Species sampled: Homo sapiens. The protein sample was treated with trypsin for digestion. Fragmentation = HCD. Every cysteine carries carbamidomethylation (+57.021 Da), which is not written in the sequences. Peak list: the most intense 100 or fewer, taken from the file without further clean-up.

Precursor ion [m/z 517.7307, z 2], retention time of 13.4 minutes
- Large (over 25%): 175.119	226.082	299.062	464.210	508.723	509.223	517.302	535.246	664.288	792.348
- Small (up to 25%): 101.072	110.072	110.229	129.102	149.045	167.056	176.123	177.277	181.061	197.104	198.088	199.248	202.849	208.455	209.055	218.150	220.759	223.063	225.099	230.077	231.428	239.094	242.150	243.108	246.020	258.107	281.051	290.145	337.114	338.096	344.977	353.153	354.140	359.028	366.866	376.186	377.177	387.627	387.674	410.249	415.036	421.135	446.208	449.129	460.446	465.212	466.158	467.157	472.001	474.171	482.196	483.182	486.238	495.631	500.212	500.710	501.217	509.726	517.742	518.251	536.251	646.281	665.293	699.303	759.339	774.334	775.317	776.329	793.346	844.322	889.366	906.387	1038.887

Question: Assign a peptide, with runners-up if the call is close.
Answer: QNQEASSDR (high)

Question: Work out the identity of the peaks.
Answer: 101.072: a1, 175.119: y1, 176.123: y1 isotope, 225.099: b2-H2O, 226.082: b2-NH3, 243.108: b2, 258.107: internal QE, 290.145: y2, 353.153: b3-H2O, 354.140: b3-NH3, 377.177: y3, 387.674: y7-H2O 2+, 464.210: y4, 465.212: y4 isotope, 482.196: b4-H2O, 483.182: b4-NH3, 500.212: b4, 501.217: b4 isotope, 508.723: precursor-H2O 2+, 509.223: precursor-H2O 2+ isotope, 509.726: precursor-H2O 2+ 2nd isotope, 535.246: y5, 536.251: y5 isotope, 646.281: y6-H2O, 664.288: y6, 665.293: y6 isotope, 774.334: y7-H2O, 775.317: y7-NH3, 792.348: y7, 793.346: y7 isotope, 889.366: y8-NH3, 906.387: y8